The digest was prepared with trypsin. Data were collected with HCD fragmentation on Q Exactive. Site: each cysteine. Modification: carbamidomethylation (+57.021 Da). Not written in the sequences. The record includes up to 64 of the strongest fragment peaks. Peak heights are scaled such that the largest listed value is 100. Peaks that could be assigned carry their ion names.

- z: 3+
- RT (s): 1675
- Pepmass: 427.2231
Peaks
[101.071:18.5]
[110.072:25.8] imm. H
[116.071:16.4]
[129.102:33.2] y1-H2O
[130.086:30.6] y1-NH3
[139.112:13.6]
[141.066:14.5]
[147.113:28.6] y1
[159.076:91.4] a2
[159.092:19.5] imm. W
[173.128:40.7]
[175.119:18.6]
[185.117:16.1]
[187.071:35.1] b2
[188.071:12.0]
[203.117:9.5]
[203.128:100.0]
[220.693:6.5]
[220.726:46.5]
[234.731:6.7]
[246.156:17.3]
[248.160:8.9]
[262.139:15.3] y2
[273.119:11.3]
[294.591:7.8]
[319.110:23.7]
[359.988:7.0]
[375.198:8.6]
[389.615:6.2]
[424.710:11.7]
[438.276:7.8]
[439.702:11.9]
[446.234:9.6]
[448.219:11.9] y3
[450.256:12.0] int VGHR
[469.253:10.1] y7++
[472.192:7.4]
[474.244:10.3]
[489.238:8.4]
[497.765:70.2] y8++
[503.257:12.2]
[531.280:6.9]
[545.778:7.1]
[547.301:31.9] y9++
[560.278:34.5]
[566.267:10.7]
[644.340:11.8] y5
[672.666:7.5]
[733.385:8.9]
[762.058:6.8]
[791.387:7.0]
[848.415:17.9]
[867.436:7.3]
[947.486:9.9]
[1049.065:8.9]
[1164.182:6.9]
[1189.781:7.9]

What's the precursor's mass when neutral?
The value is 1278.647 Da, the product of (m/z − 1.00728) and 3.

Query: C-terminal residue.
Lysine, written K.

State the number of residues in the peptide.
Length: 11 residues.

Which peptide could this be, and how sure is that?
1. DAVGHRPVWDK | 0.99

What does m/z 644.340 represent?
The ion y5 accounts for m/z 644.340: the last 5 residues (PVWDK), charge 1+.

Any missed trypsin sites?
Missed sites: 0.

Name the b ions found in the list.
b2.

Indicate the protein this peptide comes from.
Echinoderm microtubule-associated protein-like 1 (Eml1, Q05BC3), residues 570 to 580.